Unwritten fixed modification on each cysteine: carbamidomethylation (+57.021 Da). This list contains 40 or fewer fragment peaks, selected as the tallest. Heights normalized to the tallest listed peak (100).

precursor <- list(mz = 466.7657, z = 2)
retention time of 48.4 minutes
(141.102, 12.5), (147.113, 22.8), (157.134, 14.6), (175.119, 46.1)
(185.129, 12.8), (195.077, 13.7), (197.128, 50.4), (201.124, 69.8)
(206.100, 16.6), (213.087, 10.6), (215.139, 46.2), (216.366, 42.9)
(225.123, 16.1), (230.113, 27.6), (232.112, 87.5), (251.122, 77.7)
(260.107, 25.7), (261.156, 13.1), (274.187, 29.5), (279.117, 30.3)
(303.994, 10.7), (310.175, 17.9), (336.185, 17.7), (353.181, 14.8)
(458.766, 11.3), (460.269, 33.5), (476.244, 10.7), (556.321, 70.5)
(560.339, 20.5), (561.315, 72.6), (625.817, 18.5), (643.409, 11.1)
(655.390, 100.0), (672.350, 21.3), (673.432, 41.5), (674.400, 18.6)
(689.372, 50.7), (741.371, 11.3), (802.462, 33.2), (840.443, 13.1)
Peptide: CVLVSLNK
Confidence: 0.95
Other contenders: none found
Monoisotopic mass: 931.5161 Da
Share of listed intensity explained: 17%
Cleavages seen: 4 of 7
Stretches of unproven order: C1-V2, V4-L6
Interpreted peaks:
mz,ion
147.11,y1+
261.16,y2+
560.34,y5+
673.43,y6+
260.11,b2+
232.11,a2+
Likely co-fragmented peptide: ELQTWVR [z=2] - y1+ 175.12, y2+ 274.19, y3+ 460.27, y4+ 561.32, y5+ 689.37, y6+ 802.46

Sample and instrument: The sample comes from Bos taurus. Sample conditions: material: testes parenchyma. Digested with trypsin. Acquired on Q Exactive with HCD.